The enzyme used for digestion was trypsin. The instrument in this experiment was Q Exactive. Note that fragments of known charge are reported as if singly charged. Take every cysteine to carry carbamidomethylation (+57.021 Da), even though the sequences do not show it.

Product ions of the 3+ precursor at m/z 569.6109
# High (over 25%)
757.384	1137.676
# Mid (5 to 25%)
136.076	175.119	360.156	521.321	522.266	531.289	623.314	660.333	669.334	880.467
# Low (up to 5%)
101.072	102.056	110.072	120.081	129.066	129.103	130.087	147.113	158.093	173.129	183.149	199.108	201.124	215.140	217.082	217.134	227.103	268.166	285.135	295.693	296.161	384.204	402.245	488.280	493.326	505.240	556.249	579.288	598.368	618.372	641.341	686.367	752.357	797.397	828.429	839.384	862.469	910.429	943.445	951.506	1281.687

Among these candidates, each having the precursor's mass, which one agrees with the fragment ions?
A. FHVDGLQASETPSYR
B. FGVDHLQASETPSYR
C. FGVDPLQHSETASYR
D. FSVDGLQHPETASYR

FHVDGLQASETPSYR, labeled A.

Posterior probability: 0.99
Matched peaks:
- 101.072: Imm-Q
- 102.056: Imm-E
- 110.072: Imm-H
- 120.081: Imm-F
- 136.076: Imm-Y
- 158.093: y1-NH3
- 175.119: y1
- 285.135: b2
- 384.204: b3
- 505.240: y4-NH3
- 522.266: y4
- 556.249: b5
- 623.314: y5
- 641.341: a6
- 669.334: b6
- 752.357: y6
- 797.397: b7
- 839.384: y7
- 910.429: y8